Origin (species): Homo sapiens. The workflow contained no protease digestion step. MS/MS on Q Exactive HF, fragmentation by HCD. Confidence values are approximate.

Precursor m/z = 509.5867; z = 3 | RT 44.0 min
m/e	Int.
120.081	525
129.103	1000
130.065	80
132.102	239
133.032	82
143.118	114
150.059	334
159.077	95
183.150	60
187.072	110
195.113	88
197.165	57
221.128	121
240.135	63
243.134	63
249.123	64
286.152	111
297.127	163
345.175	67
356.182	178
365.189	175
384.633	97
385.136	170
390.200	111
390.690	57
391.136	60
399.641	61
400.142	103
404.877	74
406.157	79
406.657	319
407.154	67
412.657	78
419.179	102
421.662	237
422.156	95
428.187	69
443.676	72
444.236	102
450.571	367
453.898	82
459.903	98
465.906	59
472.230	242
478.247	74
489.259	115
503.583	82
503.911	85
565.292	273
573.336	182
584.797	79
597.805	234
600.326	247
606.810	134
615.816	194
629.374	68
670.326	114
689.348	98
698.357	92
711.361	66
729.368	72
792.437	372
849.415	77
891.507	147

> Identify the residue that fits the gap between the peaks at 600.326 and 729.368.
A gap of 129.042 fits glutamate (E), residue mass 129.043.

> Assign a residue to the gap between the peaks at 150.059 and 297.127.
Gap of 147.068 observed, consistent with residue mass 147.068 for phenylalanine (F).

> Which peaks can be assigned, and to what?
imm F at 120.081, y1 at 150.059, b9++ at 565.292, b4 at 600.326, b3 at 472.230, b10++ at 615.816, b5-H2O++ at 356.182, b5++ at 365.189, y2 at 297.127, b10-H2O++ at 606.810, y6 at 670.326, b2 at 286.152, a3 at 444.236, b11++ at 689.348, parent-NH3+++ at 503.911, parent-H2O+++ at 503.583, b5 at 729.368, b5-H2O at 711.361, y7-H2O++ at 390.690

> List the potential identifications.
REWKEQGSKTFM (0.99)